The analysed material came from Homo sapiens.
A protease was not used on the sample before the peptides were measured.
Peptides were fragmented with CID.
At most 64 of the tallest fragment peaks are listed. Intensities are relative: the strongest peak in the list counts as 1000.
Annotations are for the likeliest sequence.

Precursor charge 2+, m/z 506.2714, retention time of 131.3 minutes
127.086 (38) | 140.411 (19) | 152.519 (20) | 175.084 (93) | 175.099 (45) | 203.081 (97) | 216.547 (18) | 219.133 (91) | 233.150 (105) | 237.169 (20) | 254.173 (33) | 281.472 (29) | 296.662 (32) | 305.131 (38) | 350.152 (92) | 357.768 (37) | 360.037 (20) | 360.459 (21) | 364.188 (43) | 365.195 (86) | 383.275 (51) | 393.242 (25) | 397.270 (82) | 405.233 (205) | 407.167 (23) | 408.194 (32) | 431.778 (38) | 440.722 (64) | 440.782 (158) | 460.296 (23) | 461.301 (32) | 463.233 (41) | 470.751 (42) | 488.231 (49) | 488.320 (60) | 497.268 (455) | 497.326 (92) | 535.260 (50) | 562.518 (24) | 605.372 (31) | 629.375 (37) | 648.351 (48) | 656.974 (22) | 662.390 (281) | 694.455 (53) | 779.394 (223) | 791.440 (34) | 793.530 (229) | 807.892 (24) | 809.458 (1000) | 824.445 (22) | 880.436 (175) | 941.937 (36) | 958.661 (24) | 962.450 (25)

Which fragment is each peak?
233.150 -> y2+, 350.152 -> b3+, 364.188 -> y3+, 405.233 -> y7++, 407.167 -> b4+, 440.722 -> b8++, 470.751 -> y8++, 497.268 -> precursor-H2O++, 535.260 -> b5+, 605.372 -> y5+, 648.351 -> b6+, 662.390 -> y6+, 779.394 -> b7+, 791.440 -> y7-H2O+, 809.458 -> y7+, 880.436 -> b8+

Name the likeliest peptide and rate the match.
AMFGKLMTI
Reliability: 0.99

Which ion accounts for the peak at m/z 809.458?
The peak at m/z 809.458 is the ion y7+, which here means the last 7 residues (FGKLMTI), charge 1+.

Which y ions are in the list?
y2, y3, y5, y6, y7 and y8.

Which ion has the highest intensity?
It is y7+ at m/z 809.458: the last 7 residues (FGKLMTI), charge 1+.